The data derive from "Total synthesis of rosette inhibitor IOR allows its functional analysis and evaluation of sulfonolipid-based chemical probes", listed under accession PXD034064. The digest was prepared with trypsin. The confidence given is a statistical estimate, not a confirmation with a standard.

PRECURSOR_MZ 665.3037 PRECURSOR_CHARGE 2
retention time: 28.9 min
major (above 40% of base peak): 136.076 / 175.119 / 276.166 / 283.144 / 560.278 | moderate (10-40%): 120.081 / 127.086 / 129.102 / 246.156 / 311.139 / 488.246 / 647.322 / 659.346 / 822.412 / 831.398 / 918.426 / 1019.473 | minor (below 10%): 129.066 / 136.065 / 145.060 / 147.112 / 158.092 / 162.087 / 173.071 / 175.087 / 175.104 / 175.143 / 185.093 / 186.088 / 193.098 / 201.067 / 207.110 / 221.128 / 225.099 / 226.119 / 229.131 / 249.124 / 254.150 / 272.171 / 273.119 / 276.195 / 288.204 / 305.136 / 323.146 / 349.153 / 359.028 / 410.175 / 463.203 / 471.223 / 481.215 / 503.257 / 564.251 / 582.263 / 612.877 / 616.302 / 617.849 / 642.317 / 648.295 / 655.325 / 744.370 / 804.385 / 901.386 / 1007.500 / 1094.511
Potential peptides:
1) YFTSSQQPDTR (confidence 0.90)
Modifications: none | Formula: C57H84N16O21 | Share of listed intensity explained: 55% | Cleavages seen: 8 of 10 | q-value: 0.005 | From protein: VWFA domain-containing protein (PTSG_03387, F2U521) | Protein's organism: Salpingoeca rosetta | Measured neutral mass: 1328.593 Da | Order not shown by the fragments: Y1-F2, P8-D9
Identified fragments: y1 +R at 175.119, y2 +T at 276.166, y4 +PD at 488.246, y5 +Q at 616.302, y6 +Q at 744.370, y7 +S at 831.398, y8 +S at 918.426, y9 +T at 1019.473, b2 +YF at 311.139, y1-NH3 at 158.092, y4-NH3 at 471.223, a2 at 283.144, FT-CO internal at 221.128, QP internal at 226.119, FT internal at 249.124, Imm-F at 120.081, Imm-Y at 136.076